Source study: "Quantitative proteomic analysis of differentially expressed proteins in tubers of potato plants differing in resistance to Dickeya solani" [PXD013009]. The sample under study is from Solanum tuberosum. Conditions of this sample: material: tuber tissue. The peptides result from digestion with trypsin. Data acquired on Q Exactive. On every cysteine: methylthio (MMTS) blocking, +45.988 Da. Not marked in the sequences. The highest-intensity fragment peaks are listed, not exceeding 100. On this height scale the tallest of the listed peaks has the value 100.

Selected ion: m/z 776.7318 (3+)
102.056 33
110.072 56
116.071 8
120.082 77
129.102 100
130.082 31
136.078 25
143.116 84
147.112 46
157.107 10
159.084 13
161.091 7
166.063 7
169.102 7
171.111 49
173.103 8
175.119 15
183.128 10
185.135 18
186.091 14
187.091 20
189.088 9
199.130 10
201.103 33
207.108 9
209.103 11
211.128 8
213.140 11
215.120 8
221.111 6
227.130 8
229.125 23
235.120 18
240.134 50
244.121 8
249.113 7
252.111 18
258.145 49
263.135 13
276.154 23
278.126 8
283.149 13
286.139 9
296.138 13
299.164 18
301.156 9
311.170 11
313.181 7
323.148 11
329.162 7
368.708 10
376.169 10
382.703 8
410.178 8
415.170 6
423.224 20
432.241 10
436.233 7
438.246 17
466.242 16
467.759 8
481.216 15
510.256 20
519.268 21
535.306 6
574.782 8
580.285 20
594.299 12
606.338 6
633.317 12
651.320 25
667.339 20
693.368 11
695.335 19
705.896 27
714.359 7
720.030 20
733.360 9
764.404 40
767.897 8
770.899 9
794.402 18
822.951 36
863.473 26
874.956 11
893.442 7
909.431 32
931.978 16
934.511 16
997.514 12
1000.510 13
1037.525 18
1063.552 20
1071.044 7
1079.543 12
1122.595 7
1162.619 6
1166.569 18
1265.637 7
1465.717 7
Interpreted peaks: y1 at 147.112, y2 at 276.154, y3 at 423.224, y4 at 510.256, y6 at 695.335, y7 at 794.402, y8 at 909.431, y9 at 1037.525, y9++ at 519.268, y10 at 1166.569, y11 at 1265.637, y11++ at 633.317, y13 at 1465.717, y13++ at 733.360, y16++ at 874.956, y17++ at 931.978, y18++ at 1000.510, y20++ at 1079.543, y20+++ at 720.030, b2 at 171.111, b3 at 258.145, b5 at 466.242, b6 at 580.285, b7 at 651.320, b8 at 764.404, b8++ at 382.703, b9 at 863.473, b9++ at 432.241, b10 at 934.511, b10++ at 467.759, b11 at 1063.552, b12 at 1162.619, b15++ at 767.897, y1-H2O at 129.102, y10-H2O++ at 574.782, b3-H2O at 240.134, b4-H2O at 311.170, a2 at 143.116, a5 at 438.246, internal AH at 209.103, internal HN at 252.111, internal AHN at 323.148, internal SAHN at 410.178, internal HNAL at 436.233, immonium E at 102.056, immonium H at 110.072, immonium F at 120.082
Assignment: AVSAHNALVAEVEKDVNASFEK
Estimated confidence: confident, 99%
Modified residues: none
Calculated mass: 2327.1757 Da
Precursor mass error: -0.9 ppm
Cleavages seen: 19 of 21
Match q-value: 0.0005
Observed mass: 2327.174 Da